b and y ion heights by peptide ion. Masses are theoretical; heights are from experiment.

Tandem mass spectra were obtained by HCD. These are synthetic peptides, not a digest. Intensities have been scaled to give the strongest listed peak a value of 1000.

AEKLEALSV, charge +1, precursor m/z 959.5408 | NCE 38
pk 201.0870 408 b2
pk 329.1819 254 b3
pk 442.2660 1000 b4
pk 571.3086 312 b5
pk 642.3457 166 b6

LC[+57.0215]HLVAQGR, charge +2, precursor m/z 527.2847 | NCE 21
pk 175.1190 23 y1
pk 232.1404 23 y2
pk 274.1220 234 b2
pk 360.1990 31 y3
pk 390.7274 1000 y7^2
pk 411.1809 205 b3
pk 431.2361 249 y4
pk 470.7427 239 y8^2
pk 524.2650 245 b4
pk 530.3045 383 y5
pk 623.3334 224 b5
pk 643.3886 265 y6
pk 780.4475 340 y7
pk 822.4291 31 b7

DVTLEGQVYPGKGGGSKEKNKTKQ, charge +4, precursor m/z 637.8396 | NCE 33
pk 138.0893 4 y2^2
pk 147.0764 229 y1
pk 215.1026 563 b2
pk 275.1714 117 y2
pk 316.1503 357 b3
pk 373.7296 10 y6^2
pk 376.2191 61 y3
pk 429.2344 45 b4
pk 438.2509 18 y7^2
pk 463.9318 6 y13^3
pk 482.9390 14 y14^3
pk 502.2984 12 y8^2
pk 504.3140 27 y4
pk 515.2899 216 y15^3
pk 545.8144 6 y9^2
pk 569.6443 110 y16^3
pk 574.3251 9 y10^2
pk 602.6671 29 y17^3
pk 602.8359 9 y11^2
pk 618.3569 49 y5
pk 631.3466 87 y12^2
pk 645.3533 40 y18^3
pk 664.3605 345 y19^3
pk 695.3940 49 y13^2
pk 707.3747 412 y20^3
pk 723.9048 97 y14^2
pk 743.3570 9 b7
pk 745.0693 142 y21^3
pk 746.4519 38 y6
pk 772.4312 1000 y15^2
pk 778.7519 163 y22^3
pk 842.4254 10 b8
pk 853.9628 450 y16^2
pk 875.4945 26 y7
pk 903.4971 197 y17^2
pk 967.5264 20 y18^2
pk 996.0370 134 y19^2
pk 1060.5583 130 y20^2
pk 1261.6859 18 y12

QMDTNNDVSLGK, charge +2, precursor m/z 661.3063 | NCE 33
pk 147.1128 258 y1
pk 204.1343 1000 y2
pk 260.1064 84 b2
pk 317.2183 382 y3
pk 375.1333 34 b3
pk 404.2504 850 y4
pk 423.7194 14 y8^2
pk 474.2433 31 y9^2
pk 503.3188 300 y5
pk 618.3457 189 y6
pk 732.3887 284 y7
pk 846.4316 316 y8
pk 947.4792 220 y9
pk 1062.5062 438 y10
pk 1175.4998 25 b11
pk 1193.5466 76 y11

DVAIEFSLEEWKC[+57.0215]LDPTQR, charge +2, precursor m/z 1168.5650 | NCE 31
pk 175.1190 66 y1
pk 215.1026 122 b2
pk 286.1397 387 b3
pk 303.1775 15 y2
pk 399.2238 110 b4
pk 404.2252 11 y3
pk 501.2780 1000 y4
pk 528.2664 99 b5
pk 616.3049 75 y5
pk 675.3348 35 b6
pk 729.3890 36 y6
pk 762.3668 44 b7
pk 831.4012 25 y13^2
pk 889.4196 165 y7
pk 904.9354 27 y14^2
pk 969.4567 12 y15^2
pk 1004.4935 33 b9
pk 1017.5146 96 y8
pk 1025.9988 12 y16^2
pk 1061.5173 13 y17^2
pk 1133.5361 15 b10
pk 1203.5939 77 y9
pk 1319.6154 13 b11
pk 1332.6365 62 y10
pk 1461.6791 54 y11
pk 1574.7632 38 y12
pk 1661.7952 52 y13
pk 1808.8636 23 y14
pk 1835.8521 40 b15